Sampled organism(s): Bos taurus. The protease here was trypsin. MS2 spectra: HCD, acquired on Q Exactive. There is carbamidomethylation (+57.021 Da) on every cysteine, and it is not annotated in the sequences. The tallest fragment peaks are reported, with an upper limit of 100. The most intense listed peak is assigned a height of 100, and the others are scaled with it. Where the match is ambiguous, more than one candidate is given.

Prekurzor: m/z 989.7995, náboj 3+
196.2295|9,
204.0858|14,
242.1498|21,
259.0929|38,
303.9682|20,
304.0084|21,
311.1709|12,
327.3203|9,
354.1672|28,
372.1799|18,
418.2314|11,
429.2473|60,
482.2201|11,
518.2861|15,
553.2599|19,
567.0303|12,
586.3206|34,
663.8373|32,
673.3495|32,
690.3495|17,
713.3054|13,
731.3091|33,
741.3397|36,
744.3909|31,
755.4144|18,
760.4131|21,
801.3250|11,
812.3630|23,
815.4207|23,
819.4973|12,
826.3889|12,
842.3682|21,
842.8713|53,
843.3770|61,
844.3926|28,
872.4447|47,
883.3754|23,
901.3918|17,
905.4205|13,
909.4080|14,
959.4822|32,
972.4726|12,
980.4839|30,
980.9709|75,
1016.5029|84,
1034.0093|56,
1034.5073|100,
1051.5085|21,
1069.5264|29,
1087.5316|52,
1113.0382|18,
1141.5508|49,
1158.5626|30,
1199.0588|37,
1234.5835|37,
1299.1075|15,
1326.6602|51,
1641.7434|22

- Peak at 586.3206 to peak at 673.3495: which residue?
  The gap comes to 87.0289. The residue that fits is serine (S), residue mass 87.0320.

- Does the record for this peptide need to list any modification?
  Yes, modified as follows: deamidation on N6.

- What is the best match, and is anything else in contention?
  EELQAN[+0.9840]GSAPAADKEEPAAAGSGAASPAAAEK
Match probability: 99%
Competing matches: none

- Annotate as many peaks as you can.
  418.2314 y4
586.3206 y6
673.3495 y7
744.3909 y8
815.4207 y9
872.4447 y10
959.4822 y11
1016.5029 y12
1087.5316 y13
1158.5626 y14
1326.6602 y16
663.8373 y16(2+)
1034.0093 y23(2+)
1069.5264 y24(2+)
1113.0382 y25(2+)
1141.5508 y26(2+)
1199.0588 y27(2+)
1234.5835 y28(2+)
259.0929 b2
372.1799 b3
901.3918 b9
1641.7434 b16
905.4205 b18(2+)
354.1672 b3-H2O
482.2201 b4-H2O
553.2599 b5-H2O
883.3754 b9-H2O
812.3630 b16-H2O(2+)
242.1498 int. LQ
311.1709 int. APAA
1034.5073 y23(2+) 13C